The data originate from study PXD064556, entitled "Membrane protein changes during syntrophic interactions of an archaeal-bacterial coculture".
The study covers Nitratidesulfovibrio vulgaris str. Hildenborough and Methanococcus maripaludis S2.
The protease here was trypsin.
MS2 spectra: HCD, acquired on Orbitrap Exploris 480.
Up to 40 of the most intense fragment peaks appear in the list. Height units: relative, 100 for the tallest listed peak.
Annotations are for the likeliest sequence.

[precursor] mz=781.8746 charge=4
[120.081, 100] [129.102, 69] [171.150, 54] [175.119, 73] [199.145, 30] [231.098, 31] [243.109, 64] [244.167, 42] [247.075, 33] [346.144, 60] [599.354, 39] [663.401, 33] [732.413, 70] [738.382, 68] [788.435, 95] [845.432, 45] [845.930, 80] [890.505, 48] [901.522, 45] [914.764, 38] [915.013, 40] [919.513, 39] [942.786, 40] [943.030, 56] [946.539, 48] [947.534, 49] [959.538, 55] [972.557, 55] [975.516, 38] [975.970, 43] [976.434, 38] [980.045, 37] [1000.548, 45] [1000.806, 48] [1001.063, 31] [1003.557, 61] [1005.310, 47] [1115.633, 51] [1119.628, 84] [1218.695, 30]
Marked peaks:
738.382 → y7
129.102 → y1-H2O
120.081 → immonium F
First choice: DFKDFEFEFFNAGHIPGSSTISLNYGGK
Match probability: 60%
Alternative assignments: none in contention
Probable co-eluting peptide: MDVVFALGGSVLMPK, charge 2, m/z 782.42; its peaks: y2 244.167, b2 247.075, b3 346.144, y8 788.435, y9 901.522, y10 972.557, y11 1119.628, y12 1218.695